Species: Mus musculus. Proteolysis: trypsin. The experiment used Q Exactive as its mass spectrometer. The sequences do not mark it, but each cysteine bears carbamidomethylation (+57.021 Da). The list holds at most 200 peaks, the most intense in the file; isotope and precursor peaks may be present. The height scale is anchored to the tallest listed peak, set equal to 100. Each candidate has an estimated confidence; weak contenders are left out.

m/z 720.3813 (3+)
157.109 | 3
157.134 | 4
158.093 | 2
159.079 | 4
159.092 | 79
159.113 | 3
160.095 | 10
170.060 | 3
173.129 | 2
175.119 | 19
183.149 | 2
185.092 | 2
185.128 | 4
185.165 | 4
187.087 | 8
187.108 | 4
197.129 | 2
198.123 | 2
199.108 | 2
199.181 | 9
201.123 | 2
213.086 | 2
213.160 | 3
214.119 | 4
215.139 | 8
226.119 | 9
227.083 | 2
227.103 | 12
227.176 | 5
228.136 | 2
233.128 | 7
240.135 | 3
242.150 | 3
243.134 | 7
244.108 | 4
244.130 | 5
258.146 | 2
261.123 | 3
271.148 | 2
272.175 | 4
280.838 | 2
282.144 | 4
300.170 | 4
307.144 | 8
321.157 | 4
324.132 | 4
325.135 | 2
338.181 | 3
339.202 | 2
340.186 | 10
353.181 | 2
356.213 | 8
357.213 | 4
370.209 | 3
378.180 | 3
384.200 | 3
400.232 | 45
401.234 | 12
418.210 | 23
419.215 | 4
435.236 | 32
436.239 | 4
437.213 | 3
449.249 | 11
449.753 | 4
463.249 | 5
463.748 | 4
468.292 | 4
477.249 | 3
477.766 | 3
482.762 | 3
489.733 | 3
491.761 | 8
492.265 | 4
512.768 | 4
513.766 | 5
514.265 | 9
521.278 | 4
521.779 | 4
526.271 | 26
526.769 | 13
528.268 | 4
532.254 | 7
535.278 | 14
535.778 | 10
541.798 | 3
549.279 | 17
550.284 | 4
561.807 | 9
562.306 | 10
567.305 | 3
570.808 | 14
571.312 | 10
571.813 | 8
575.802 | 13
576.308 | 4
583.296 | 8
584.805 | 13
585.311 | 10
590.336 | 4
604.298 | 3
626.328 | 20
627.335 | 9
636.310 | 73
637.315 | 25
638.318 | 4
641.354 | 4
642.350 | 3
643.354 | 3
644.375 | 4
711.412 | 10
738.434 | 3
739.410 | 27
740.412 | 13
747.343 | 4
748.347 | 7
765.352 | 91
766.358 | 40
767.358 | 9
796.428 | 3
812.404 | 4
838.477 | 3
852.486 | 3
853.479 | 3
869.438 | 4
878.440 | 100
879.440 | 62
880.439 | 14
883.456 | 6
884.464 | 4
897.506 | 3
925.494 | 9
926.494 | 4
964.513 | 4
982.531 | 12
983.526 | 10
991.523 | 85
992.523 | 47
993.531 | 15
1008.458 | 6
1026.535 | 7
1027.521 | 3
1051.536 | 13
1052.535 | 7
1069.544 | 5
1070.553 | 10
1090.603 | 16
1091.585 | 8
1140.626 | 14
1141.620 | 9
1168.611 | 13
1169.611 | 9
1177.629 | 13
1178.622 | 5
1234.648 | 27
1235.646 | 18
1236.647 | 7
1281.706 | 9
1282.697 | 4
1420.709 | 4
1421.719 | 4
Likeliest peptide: RKDPELWGSVLLESNPYR
Confidence in the match: firm
Competing matches: none
PTMs: none
Elemental formula: C97H151N27O29
Calculated monoisotopic mass: 2158.1171 Da
Precursor error: +2.3 ppm
Matched intensity: 79%
Precursor neutral mass: 2158.122 Da
Order not fixed by the main ion series: R1-D3, P4-E5
Identified fragments: 175.119 = y(1) +R, 338.181 = y(2) +Y, 435.236 = y(3) +P, 549.279 = y(4) +N, 636.310 = y(5) +S, 765.352 = y(6) +E, 878.440 = y(7) +L, 991.523 = y(8) +L, 1090.603 = y(9) +V, 1177.629 = y(10) +S, 1234.648 = y(11) +G, 1420.709 = y(12) +W, 400.232 = b(3) +RKD, 626.328 = b(5) +PE, 739.410 = b(6) +L, 370.209 = b(6)^2, 925.494 = b(7) +W, 463.249 = b(7)^2, 491.761 = b(8)^2 +G, 1069.544 = b(9) +S, 535.278 = b(9)^2, 1168.611 = b(10) +V, 584.805 = b(10)^2, 1281.706 = b(11) +L, 641.354 = b(11)^2, 157.109 = y(1)-18, 158.093 = y(1)-17, 321.157 = y(2)-17, 418.210 = y(3)-17, 532.254 = y(4)-17, 747.343 = y(6)-18, 964.513 = b(8)-18, 482.762 = b(8)-18^2, 1051.536 = b(9)-18, 526.271 = b(9)-18^2, 575.802 = b(10)-18^2, 711.412 = a(6), 1140.626 = a(10), 159.113 = int(SV-28), 185.092 = int(DP-28), 185.165 = int(VL-28), 187.108 = int(SV), 199.108 = int(PE-28), 199.181 = int(LL-28), 213.086 = int(DP), 213.160 = int(VL), 215.139 = int(EL-28), 227.103 = int(PE), 227.176 = int(LL), 233.128 = int(PY-28), 243.134 = int(EL), 244.108 = int(WG), 244.130 = int(KD), 261.123 = int(PY), 272.175 = int(LW-28), 300.170 = int(LW), 340.186 = int(PEL), 357.213 = int(GSVL), 159.092 = imm. W, 160.095 = imm. W+i, 401.234 = b(3)+i, 419.215 = y(3)-17+i, 436.239 = y(3)+i, 463.748 = b(7)^2+i, 492.265 = b(8)^2+i, 526.769 = b(9)-18^2+i, 535.778 = b(9)^2+i, 550.284 = y(4)+i, 576.308 = b(10)-18^2+i, 585.311 = b(10)^2+i, 627.335 = b(5)+i, 637.315 = y(5)+i, 638.318 = y(5)+2i, 740.412 = b(6)+i, 766.358 = y(6)+i, 767.358 = y(6)+2i, 879.440 = y(7)+i, 880.439 = y(7)+2i, 926.494 = b(7)+i, 992.523 = y(8)+i, 993.531 = y(8)+2i, 1052.535 = b(9)-18+i, 1141.620 = a(10)+i, 1169.611 = b(10)+i, 1178.622 = y(10)+i, 1235.646 = y(11)+i, 1236.647 = y(11)+2i, 1421.719 = y(12)+i